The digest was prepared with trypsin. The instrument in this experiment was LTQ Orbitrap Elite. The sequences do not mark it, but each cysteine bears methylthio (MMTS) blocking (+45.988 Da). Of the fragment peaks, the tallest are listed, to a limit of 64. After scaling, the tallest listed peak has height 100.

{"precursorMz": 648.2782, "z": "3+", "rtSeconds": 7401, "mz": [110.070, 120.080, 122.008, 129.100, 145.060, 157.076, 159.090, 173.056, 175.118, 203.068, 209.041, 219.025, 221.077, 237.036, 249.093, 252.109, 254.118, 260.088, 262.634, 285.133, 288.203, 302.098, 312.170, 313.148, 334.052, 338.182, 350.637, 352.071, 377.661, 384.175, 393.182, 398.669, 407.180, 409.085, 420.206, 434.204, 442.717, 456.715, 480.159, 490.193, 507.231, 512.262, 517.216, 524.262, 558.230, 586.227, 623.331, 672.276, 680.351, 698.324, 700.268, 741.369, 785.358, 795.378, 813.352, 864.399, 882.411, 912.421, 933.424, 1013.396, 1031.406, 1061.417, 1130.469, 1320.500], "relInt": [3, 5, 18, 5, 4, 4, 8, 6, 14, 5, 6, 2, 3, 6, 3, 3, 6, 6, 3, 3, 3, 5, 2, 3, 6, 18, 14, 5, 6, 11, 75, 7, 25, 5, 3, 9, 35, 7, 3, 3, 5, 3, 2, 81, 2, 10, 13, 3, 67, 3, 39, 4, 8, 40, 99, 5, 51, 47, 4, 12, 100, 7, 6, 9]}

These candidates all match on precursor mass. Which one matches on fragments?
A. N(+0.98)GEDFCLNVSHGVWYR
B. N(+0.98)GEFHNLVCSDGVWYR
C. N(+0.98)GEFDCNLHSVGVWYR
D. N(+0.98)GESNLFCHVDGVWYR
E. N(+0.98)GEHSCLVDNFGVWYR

N(+0.98)GEFHNLVCSDGVWYR, labeled B. The number of matched b and y ions is 10 for A, 22 for B, 10 for C, 11 for D and 10 for E.

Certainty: 99%
Fragment annotation: 1031.406 y8, 813.352 b7, 524.262 y3, 680.351 y5, 882.411 y7, 912.421 b8, 795.378 y6, 700.268 b6, 407.180 b7^2, 338.182 y2, 175.118 y1, 350.637 b6^2, 623.331 y4, 1013.396 y8-H2O, 586.227 b5, 1320.500 b12, 159.090 imm W, 785.358 a7, 1061.417 b9, 398.669 b7-NH3^2, 456.715 b8^2, 209.041 int CS-CO, 173.056 b2, 237.036 int CS, 254.118 y3-NH3^2, 1130.469 y9, 260.088 int SDG, 864.399 y7-H2O, 507.231 y3-NH3, 409.085 int CSDG, 302.098 b3, 120.080 imm F, 145.060 a2, 110.070 imm H, 285.133 int FH, 512.262 int FHNL, 252.109 int HN, 262.634 y3^2, 672.276 a6, 558.230 a5, 312.170 y4^2, 219.025 int CS-H2O